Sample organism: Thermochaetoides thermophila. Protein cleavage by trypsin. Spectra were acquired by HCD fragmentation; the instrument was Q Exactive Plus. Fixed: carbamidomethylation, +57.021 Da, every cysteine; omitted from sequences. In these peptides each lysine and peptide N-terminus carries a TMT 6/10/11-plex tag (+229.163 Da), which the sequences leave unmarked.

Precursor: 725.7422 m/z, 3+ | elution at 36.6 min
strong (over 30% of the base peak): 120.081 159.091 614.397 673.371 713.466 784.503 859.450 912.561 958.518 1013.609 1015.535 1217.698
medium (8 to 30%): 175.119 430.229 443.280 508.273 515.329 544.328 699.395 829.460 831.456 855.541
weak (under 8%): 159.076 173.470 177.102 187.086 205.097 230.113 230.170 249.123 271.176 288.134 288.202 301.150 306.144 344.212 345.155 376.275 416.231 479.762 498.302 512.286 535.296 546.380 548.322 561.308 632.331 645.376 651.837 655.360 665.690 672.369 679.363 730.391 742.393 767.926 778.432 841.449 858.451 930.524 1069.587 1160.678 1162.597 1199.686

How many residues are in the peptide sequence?
Residues: 18.

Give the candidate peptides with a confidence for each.
  NVTEWVGFTGAAVVNILR	99%

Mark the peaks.
b4	673.37
b5	859.45
y9	912.56
b7	1015.54
y7	784.50
immonium F	120.08
y10	1013.61
y6	713.47
y5	614.40
b6	958.52
immonium W	159.09
y12	1217.70
y8	855.54
y4	515.33
a5	831.46
y1	175.12
b3	544.33
b2	443.28
y11	1160.68
int(GF-CO)	177.10
y12-H2O	1199.69
int(GFT)	306.14
int(GFT-H2O)	288.13
b4-H2O	655.36
a4	645.38
int(TGA)	230.11
int(FT)	249.12
y2	288.20
a6	930.52
int(GF)	205.10
y4-NH3	498.30
b1	344.21
intact tag	230.17
int(TG)	159.08
y16-NH3^2+	858.45
int(TGAA)	301.15
y2-NH3	271.18

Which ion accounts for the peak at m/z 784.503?
Peak at m/z 784.503, assigned y7: the last 7 residues (AVVNILR), charge 1+.

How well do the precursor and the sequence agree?
The calculated m/z comes out at 725.7423, for an error of -0.1 ppm.

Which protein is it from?
Ubiquinone biosynthesis protein (CTHT_0048540, G0SB15, Chaetomium thermophilum), residues 275 to 292.

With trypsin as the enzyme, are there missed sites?
No site was missed.